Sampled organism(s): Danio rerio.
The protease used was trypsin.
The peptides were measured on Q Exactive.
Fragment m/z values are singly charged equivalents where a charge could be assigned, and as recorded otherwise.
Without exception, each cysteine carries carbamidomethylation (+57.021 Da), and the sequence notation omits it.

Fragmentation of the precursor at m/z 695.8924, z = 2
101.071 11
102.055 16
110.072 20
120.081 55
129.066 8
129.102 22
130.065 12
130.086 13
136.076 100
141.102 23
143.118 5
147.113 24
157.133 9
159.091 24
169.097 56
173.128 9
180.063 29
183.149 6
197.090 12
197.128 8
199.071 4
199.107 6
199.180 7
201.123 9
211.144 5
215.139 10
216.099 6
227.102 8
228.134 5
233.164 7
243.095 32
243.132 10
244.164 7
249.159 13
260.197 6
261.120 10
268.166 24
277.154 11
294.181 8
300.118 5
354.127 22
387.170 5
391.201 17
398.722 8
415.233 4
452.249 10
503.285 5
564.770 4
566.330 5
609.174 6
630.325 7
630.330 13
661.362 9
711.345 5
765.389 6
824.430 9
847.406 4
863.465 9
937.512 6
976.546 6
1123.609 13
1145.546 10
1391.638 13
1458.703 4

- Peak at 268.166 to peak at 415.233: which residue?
  Between the peaks lies a gap of 147.067, matching phenylalanine (F), for which the residue mass is 147.068.

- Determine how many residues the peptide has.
  12 amino acid residues.

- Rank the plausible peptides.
  PAVFLNNFEVIK [very high, 99%]

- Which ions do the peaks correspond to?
  imm(E) 102.055
imm(F) 120.081
y_1-H2O+ 129.102
y_1-NH3+ 130.086
a_2+ 141.102
y_1+ 147.113
b_2+ 169.097
y_2+ 260.197
b_3+ 268.166
b_4+ 415.233
y_7+ 863.465
y_8+ 976.546
y_9+ 1123.609

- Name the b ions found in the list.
  b2, b3 and b4.